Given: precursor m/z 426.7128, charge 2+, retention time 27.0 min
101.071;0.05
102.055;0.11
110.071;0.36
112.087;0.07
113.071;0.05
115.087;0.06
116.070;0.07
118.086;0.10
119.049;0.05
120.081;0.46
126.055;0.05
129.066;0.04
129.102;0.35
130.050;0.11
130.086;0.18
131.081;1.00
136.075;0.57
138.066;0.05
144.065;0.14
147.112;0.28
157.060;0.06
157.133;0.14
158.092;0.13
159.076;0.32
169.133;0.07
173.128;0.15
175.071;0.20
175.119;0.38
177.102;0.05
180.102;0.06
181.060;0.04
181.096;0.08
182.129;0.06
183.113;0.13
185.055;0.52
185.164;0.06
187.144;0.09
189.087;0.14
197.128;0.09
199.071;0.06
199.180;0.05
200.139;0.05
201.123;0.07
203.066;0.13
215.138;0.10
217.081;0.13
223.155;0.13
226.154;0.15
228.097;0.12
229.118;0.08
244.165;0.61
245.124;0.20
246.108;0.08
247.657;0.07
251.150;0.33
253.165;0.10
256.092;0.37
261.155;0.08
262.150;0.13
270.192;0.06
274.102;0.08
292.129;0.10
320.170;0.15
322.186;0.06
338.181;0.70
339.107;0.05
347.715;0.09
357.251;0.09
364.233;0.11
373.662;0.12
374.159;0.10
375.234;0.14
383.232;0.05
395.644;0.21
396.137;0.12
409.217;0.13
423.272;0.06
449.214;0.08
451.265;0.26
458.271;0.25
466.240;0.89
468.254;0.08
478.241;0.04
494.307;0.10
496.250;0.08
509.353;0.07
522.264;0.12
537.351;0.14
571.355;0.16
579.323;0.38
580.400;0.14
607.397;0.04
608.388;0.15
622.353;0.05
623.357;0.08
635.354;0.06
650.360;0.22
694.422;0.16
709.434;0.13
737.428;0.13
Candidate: DSAIGFSR - confident
Modifications: none; Calculated mass: 851.4137 Da; Error: -3.1 ppm; Cleavages seen: 6 of 7; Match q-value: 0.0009; Source protein: Lactotransferrin (LTF, P02788); Protein's organism: Homo sapiens; Observed mass: 851.411 Da; Order not fixed by the main ion series: D1-S2
Interpreted peaks:
y4: 466.240
b2-H2O: 185.055
Imm-F: 120.081
y1: 175.119
y5: 579.323
b3-H2O: 256.092
y6: 650.360
y2-NH3: 245.124
a2: 175.071
y1-NH3: 158.092
y3: 409.217
b2: 203.066
y2: 262.150
int. GFS: 292.129
y4-NH3: 449.214
b3: 274.102
a3: 246.108
Imm-R-NH3: 112.087
Probably co-isolated: SASLHLPK [z=2] - y1 147.112, b2 159.076, y2 244.165, y3 357.251, y4 494.307, b5 496.250, y6 694.422

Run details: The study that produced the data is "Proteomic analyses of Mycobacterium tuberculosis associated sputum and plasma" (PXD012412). The study covers Mycobacterium tuberculosis and Homo sapiens. Proteolysis: trypsin. Tandem mass spectra were obtained on Q Exactive by means of HCD fragmentation.